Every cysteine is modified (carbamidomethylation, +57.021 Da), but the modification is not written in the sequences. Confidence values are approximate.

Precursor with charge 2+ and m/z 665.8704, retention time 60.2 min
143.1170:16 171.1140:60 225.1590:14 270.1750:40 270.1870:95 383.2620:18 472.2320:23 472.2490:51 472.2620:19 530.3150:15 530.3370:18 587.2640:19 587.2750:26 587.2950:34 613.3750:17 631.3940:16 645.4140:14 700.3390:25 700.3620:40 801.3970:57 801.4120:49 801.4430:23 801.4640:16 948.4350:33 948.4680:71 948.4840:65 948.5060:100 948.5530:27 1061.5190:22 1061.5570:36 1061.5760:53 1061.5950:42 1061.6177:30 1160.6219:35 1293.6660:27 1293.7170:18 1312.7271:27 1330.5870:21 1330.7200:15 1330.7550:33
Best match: AVVLFTLDPAER - firm, 99%
Modified residues: none; Calculated monoisotopic mass: 1329.7293 Da; Precursor mass error: -2.3 ppm; Explained intensity: 33%; Bond coverage: 7 of 11; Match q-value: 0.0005; Measured neutral mass: 1329.726 Da; Order taken from the database: A1-V2, P9-R12
Fragment ions:
y4 472.2490
y5 587.2750
y6 700.3620
y7 801.4120
y8 948.4840
y9 1061.5570
y10 1160.6219
b2 171.1140
b4 383.2620
b5 530.3370
b6 631.3940
b6-18 613.3750
a2 143.1170

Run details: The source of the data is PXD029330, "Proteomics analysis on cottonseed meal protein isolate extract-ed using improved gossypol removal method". Organism(s): Gossypium hirsutum. The sample: material: cottonseed meal protein isolate; treatment: gossypol removal (phosphoric acid in ethanol). The protease here was trypsin. What were the spectra measured on? TripleTOF 6600.